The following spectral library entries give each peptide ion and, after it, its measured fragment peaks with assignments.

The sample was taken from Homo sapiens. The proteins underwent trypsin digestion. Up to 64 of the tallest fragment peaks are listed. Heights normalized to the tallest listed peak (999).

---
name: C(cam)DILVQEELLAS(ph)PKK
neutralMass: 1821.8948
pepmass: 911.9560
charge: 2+
mz_values: [276.061, 286.119, 361.154, 389.148, 482.156, 488.215, 502.230, 503.231, 512.315, 539.254, 539.263, 543.296, 547.227, 601.300, 601.311, 610.295, 614.278, 616.325, 625.405, 633.826, 634.303, 636.165, 669.402, 723.378, 729.367, 737.284, 774.420, 774.923, 858.418, 862.960, 862.976, 863.006, 863.470, 863.491, 864.608, 867.523, 871.403, 871.969, 873.407, 874.215, 903.431, 903.447, 903.960, 910.219, 914.370, 917.983, 949.513, 966.513, 1083.523, 1095.601, 1101.537, 1124.651, 1125.651, 1125.681, 1126.628, 1206.569, 1208.588, 1213.606, 1222.589, 1223.604, 1224.700, 1322.655, 1434.752, 1437.764]
intensity_values: [102, 103, 105, 90, 50, 47, 71, 78, 74, 59, 59, 58, 113, 258, 92, 64, 103, 100, 58, 120, 83, 109, 118, 150, 72, 46, 66, 90, 58, 496, 109, 84, 999, 64, 84, 74, 99, 82, 59, 49, 113, 174, 49, 54, 47, 80, 74, 59, 53, 86, 56, 46, 63, 47, 88, 66, 128, 52, 52, 56, 54, 47, 68, 96]
ann: ["b2", null, "a3", "b3", null, null, "b4", null, "y5-98", null, "y4", null, null, "b5", null, "y5", null, null, "y6-98", null, null, null, null, "y6", "b6", null, "y13(2+)", "y13(2+) isotope", null, "precursor-98(2+)", null, null, null, null, null, "y8-98", null, null, null, null, null, "precursor-17(2+)", null, null, null, null, null, null, null, null, null, null, null, null, null, null, null, "b10", "y10", null, null, null, "y12", null]
Posterior probability: 99%

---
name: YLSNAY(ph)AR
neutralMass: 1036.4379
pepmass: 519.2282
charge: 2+
mz_values: [249.156, 249.163, 249.180, 277.152, 287.078, 315.071, 346.169, 363.629, 386.144, 391.160, 442.801, 459.164, 467.675, 471.123, 472.158, 481.118, 489.186, 489.206, 491.182, 496.707, 499.118, 501.710, 510.129, 510.219, 516.146, 525.177, 543.194, 560.189, 560.223, 560.240, 560.263, 570.206, 657.237, 658.230, 663.322, 674.267, 681.331, 685.235, 686.241, 743.285, 744.271, 744.360, 745.324, 753.265, 754.260, 761.301, 761.328, 761.395, 762.284, 762.338, 762.383, 763.293, 763.315, 763.411, 763.463, 771.282, 772.260, 772.270, 856.371, 857.355, 874.382, 874.428, 886.365, 907.344]
intensity_values: [78, 13, 15, 19, 14, 16, 12, 14, 17, 12, 17, 14, 29, 21, 19, 13, 31, 12, 16, 17, 15, 19, 13, 57, 42, 13, 24, 14, 151, 14, 14, 20, 32, 13, 43, 162, 57, 17, 22, 63, 56, 14, 13, 14, 19, 999, 21, 17, 24, 29, 13, 37, 17, 12, 16, 23, 21, 13, 22, 18, 189, 16, 13, 14]
ann: [null, "a2", null, "b2", null, null, null, null, null, null, null, null, null, null, "y3-17", null, "y3", null, null, null, null, null, null, "precursor-18(2+)", "internal-SNAY(ph)", null, "y4-17", null, "y4", null, null, null, "y5-17", null, null, "y5", null, null, null, "y6-18", "y6-17", null, null, null, null, "y6", null, null, null, null, null, null, null, null, null, null, null, null, "y7-18", "y7-17", "y7", null, null, null]
Posterior probability: 99%

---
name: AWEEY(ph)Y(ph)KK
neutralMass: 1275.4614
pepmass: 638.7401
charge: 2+
mz_values: [230.126, 258.122, 316.130, 372.132, 387.165, 436.649, 484.108, 487.066, 492.173, 492.668, 497.234, 501.176, 502.117, 510.180, 516.205, 518.236, 526.678, 529.163, 546.771, 551.213, 568.726, 578.327, 580.815, 585.207, 586.198, 589.747, 589.824, 590.252, 594.214, 594.710, 595.208, 598.757, 599.255, 601.318, 603.219, 608.213, 621.219, 621.722, 629.731, 629.759, 633.176, 670.337, 671.341, 727.145, 759.244, 761.267, 837.220, 872.302, 873.252, 890.311, 890.352, 891.353, 895.490, 903.363, 921.376, 983.331, 993.470, 1001.342, 1001.377, 1002.373, 1019.351, 1019.385, 1130.515, 1205.428]
intensity_values: [104, 258, 32, 35, 171, 34, 106, 45, 55, 32, 87, 534, 58, 445, 54, 172, 61, 28, 42, 27, 40, 62, 34, 40, 27, 46, 125, 65, 123, 171, 186, 48, 61, 61, 762, 123, 49, 75, 247, 28, 43, 28, 47, 48, 35, 534, 32, 460, 39, 859, 33, 53, 82, 81, 107, 149, 181, 950, 56, 70, 999, 66, 34, 48]
ann: ["a2", "b2", "internal-WE", "internal-Y(ph)K", "b3", "y5-18(2+)", null, "internal-Y(ph)Y(ph)", null, null, null, "y6-18(2+)", null, "y6(2+)", "b4", "y3", null, null, null, null, null, null, null, null, null, "precursor-98(2+)", null, "precursor-98(2+) isotope", "y7-18(2+)", "y7-17(2+)", "y7-17(2+) isotope", null, null, null, "y7(2+)", null, null, null, "precursor-18(2+)", null, null, null, null, null, "b5", "y4", null, "y5-18", null, "y5", null, null, null, null, null, null, null, "y6-18", null, null, "y6", null, null, "y7"]
Posterior probability: 99%